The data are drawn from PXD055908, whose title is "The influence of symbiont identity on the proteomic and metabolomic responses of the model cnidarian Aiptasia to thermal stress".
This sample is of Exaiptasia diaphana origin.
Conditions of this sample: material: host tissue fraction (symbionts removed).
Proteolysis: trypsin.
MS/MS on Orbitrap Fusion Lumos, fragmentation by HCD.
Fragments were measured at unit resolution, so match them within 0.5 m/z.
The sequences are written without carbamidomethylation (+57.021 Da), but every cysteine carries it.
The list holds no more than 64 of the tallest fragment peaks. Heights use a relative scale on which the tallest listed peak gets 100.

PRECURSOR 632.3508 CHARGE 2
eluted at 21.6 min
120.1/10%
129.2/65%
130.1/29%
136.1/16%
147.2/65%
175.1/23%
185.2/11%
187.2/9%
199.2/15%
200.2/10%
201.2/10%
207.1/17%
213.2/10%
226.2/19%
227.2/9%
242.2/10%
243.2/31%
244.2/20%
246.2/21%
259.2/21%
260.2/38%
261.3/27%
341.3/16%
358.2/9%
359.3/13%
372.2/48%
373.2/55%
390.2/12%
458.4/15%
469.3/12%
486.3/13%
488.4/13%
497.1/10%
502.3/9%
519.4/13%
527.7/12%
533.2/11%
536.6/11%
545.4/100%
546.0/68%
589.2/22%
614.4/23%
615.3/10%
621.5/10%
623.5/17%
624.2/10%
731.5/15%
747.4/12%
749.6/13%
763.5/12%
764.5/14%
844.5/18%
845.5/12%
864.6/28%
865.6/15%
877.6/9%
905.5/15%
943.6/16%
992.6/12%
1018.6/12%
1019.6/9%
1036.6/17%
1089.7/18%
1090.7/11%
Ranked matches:
#1 SSPQDKYVLVK (99%)
Backbone bonds with an ion: 8 of 10; Neutral mass: 1262.687 Da
Fragment ions: 129.2 y1-H2O; 136.1 immonium Y; 147.2 y1 or a2; 175.1 b2; 246.2 y2; 341.3 y3-H2O; 359.3 y3; 372.2 a4; 458.4 y4; 497.1 b5-H2O or y8^2+; 545.4 y9^2+; 621.5 y5; 623.5 p-H2O^2+; 749.6 y6; 864.6 y7; 865.6 y7 13C; 905.5 b8; 992.6 y8; 1018.6 b9; 1019.6 b9 13C; 1089.7 y9; 1090.7 y9 13C